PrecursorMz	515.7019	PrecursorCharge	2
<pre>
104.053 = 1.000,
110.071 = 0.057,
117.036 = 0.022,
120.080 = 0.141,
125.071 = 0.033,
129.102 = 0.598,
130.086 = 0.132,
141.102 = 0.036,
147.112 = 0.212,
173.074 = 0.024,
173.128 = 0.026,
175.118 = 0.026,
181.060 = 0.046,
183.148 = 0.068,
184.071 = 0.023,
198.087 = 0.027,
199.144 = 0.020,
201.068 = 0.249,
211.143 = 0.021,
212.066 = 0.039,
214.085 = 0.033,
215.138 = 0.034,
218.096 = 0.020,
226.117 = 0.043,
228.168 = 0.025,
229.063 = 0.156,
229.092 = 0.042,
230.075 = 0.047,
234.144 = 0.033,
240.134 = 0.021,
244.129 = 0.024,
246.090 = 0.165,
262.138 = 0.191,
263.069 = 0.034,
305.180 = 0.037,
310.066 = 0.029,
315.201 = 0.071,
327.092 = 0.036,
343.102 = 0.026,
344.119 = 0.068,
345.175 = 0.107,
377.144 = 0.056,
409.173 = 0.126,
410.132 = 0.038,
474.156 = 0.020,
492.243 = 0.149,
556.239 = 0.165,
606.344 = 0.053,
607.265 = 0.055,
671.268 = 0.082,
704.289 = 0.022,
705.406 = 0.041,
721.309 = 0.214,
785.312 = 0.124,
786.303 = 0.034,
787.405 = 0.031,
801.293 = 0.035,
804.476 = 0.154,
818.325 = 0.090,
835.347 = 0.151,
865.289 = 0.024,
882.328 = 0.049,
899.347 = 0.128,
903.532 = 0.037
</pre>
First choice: MNNDFM[+15.9949]DK
Chance of being right: 0.99
Modifications: oxidation on M6 | Intensity explained: 69% | Bonds covered: 7 of 7 | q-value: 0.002 | Precursor neutral mass: 1029.389 Da | Order not fixed by the main ion series: none
Fragment annotation: 104.05 (imm(M)), 120.08 (imm(F)), 129.10 (y1-18), 130.09 (y1-17), 147.11 (y1), 218.10 (a2), 229.06 (b2-17), 229.09 (int NN), 230.08 (int ND), 244.13 (y2-18), 246.09 (b2), 262.14 (y2), 263.07 (int M[+15.9949]D), 343.10 (b3-17), 344.12 (int NND), 345.18 (y3-64), 377.14 (int NDF), 409.17 (y3), 492.24 (y4-64), 556.24 (y4), 607.27 (y5-64), 671.27 (y5), 721.31 (y6-64), 785.31 (y6), 882.33 (y7-17), 899.35 (y7)

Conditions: Proteins were subjected to digestion with trypsin. Data were collected on Q Exactive. Note that fragments of known charge are reported as if singly charged.